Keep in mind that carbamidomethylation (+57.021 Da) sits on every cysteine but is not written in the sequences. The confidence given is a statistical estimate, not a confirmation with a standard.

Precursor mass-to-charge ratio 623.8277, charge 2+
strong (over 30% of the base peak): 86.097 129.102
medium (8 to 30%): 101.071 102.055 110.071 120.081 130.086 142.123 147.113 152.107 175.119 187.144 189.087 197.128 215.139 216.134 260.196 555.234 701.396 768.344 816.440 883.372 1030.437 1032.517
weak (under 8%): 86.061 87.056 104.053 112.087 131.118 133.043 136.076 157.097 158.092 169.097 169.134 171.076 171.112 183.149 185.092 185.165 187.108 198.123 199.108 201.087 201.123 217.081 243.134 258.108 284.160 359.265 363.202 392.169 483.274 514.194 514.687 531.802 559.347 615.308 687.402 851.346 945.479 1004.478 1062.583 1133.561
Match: LTSEEQAEVIK (99%)
Mods: none | Error: -3.5 ppm | Share of listed intensity explained: 50% | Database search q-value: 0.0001 | Protein match: Glucosylceramidase (PANT1444_LOCUS3493, A0A7S0E3W1) | Location: 83-93 | Species: Phaeocystis antarctica
Peak annotations: y1 147.113 | y2 260.196 | y3 359.265 | y5 559.347 | y6 687.402 | y7 816.440 | y8 945.479 | y9 1032.517 | y10 1133.561 | b2 215.139 | y1-H2O 129.102 | y1-NH3 130.086 | b2-H2O 197.128 | b3-H2O 284.160 | a2 187.144 | imm L/I 86.097 | imm Q 101.071 | imm E 102.055

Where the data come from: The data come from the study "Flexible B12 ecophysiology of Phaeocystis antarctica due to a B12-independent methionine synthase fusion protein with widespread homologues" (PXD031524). Sample species: Phaeocystis antarctica. Enzymatic digestion was performed using trypsin. The instrument in this experiment was Q Exactive.